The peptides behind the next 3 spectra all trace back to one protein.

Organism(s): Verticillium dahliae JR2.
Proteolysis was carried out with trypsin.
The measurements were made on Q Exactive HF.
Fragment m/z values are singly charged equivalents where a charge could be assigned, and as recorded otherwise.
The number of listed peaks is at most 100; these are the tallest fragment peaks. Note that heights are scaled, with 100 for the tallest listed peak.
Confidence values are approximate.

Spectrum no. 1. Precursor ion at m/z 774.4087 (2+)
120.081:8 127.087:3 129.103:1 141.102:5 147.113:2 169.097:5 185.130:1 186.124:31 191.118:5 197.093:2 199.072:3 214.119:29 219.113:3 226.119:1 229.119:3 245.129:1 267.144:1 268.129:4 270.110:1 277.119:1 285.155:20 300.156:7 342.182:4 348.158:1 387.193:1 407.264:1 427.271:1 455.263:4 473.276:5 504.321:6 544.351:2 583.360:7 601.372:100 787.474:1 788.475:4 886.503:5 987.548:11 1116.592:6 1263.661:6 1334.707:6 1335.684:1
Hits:
- NVAFETGLDPPFLK: 99%
Annotated peaks:
immonium F 120.081
y1-H2O 129.103
y1 147.113
a2 186.124
internal-AF-CO 191.118
b2-NH3 197.093
b2 214.119
internal-AF 219.113
internal-LD 229.119
internal-PF 245.129
b3-H2O 267.144
b3-NH3 268.129
internal-FE 277.119
b3 285.155
internal-PPF 342.182
internal-AFE 348.158
y3 407.264
internal-PPFL 455.263
y4 504.321
y5 601.372
y8 886.503
y9 987.548
y10 1116.592
y11 1263.661
y12 1334.707

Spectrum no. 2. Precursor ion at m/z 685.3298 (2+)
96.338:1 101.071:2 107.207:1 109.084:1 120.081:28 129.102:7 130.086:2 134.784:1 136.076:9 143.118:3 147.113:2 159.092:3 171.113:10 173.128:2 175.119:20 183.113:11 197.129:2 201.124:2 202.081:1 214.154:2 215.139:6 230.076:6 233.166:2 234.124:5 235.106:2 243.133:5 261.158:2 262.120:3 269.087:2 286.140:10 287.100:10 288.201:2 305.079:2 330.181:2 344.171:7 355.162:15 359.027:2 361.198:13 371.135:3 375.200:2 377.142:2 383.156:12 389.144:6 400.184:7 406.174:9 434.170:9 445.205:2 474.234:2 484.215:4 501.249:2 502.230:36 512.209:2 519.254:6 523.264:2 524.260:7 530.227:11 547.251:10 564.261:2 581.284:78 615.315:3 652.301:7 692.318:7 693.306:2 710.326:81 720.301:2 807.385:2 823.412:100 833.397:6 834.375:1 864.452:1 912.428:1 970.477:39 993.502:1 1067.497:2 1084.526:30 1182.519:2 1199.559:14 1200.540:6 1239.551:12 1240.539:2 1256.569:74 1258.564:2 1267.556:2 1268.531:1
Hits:
- IGDNFLEGYWR: 99%
Annotated peaks:
immonium F 120.081
immonium Y 136.076
a2 143.118
immonium W 159.092
b2 171.113
y1 175.119
internal-DN-CO 202.081
internal-LE-CO 215.139
internal-DN 230.076
internal-NF-CO 234.124
internal-LE 243.133
internal-NF 262.120
b3 286.140
internal-GDN 287.100
y2-NH3 344.171
y2 361.198
internal-NFL 375.200
b4-NH3 383.156
b4 400.184
internal-GDNF 434.170
a5 519.254
y3 524.260
b5-NH3 530.227
b5 547.251
y4-NH3 564.261
y4 581.284
y5-H2O 692.318
y5-NH3 693.306
y5 710.326
y6 823.412
y7 970.477
y8-NH3 1067.497
y8 1084.526
y9-NH3 1182.519
y9 1199.559
y10-NH3 1239.551
y10 1256.569

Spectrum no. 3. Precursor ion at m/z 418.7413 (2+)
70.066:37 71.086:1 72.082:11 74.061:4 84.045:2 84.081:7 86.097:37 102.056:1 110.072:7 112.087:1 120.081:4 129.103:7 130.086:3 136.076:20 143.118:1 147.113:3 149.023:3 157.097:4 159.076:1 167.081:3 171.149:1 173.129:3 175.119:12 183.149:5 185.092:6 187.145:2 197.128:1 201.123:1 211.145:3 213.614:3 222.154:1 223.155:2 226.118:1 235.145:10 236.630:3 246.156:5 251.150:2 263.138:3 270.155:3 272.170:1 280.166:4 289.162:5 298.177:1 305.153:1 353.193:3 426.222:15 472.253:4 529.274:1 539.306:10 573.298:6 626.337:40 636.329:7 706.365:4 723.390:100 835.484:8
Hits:
- IPSLHNR: 99%
Annotated peaks:
immonium P 70.066
immonium L/I 86.097
immonium H 110.072
immonium R-NH3 112.087
internal-PS-CO 157.097
internal-PS-H2O 167.081
internal-SL-CO 173.129
y1 175.119
a2 183.149
internal-PS 185.092
internal-SL 201.123
b2 211.145
internal-LH-CO 223.155
internal-LH 251.150
y4^2+ 270.155
b3-H2O 280.166
y2 289.162
b3 298.177
y6-H2O^2+ 353.193
y3 426.222
y4 539.306
y5 626.337
y6-NH3 706.365
y6 723.390

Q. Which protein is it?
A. Phosphoketolase (BJF96_g5862, A0A2J8DGH6).

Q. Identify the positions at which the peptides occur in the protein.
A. IGDNFLEGYWR (318-328), IPSLHNR (770-776), NVAFETGLDPPFLK (793-806).

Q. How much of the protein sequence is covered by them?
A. 32 of 818 amino acid residues (4%).